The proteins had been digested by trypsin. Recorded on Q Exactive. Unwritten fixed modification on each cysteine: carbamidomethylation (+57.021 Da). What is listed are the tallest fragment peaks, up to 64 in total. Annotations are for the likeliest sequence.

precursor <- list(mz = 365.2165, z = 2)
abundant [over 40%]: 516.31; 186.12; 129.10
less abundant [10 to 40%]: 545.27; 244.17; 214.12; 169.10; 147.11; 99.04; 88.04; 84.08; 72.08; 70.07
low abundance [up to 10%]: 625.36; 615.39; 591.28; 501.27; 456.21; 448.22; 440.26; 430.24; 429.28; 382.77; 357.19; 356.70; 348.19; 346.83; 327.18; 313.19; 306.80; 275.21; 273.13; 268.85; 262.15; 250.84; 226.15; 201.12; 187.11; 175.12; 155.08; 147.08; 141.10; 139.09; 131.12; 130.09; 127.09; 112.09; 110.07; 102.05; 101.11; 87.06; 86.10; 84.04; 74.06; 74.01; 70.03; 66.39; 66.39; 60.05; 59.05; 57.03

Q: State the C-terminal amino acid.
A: Lysine [K].

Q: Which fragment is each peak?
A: 147.11 = y_1; 244.17 = y_2; 429.28 = y_4; 516.31 = y_5; 615.39 = y_6; 214.12 = b_2; 129.10 = y_1-18; 130.09 = y_1-17; 226.15 = y_2-18; 87.06 = a_1; 186.12 = a_2; 169.10 = int VS-18; 187.11 = int VS; 60.05 = immonium S; 70.07 = immonium P; 72.08 = immonium V; 84.08 = immonium K-17; 101.11 = immonium K

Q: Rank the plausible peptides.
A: NVSGKPK 0.98

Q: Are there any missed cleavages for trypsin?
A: No missed sites.

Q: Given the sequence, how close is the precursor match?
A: The calculated value is m/z 365.2163, and the resulting error is +0.5 ppm.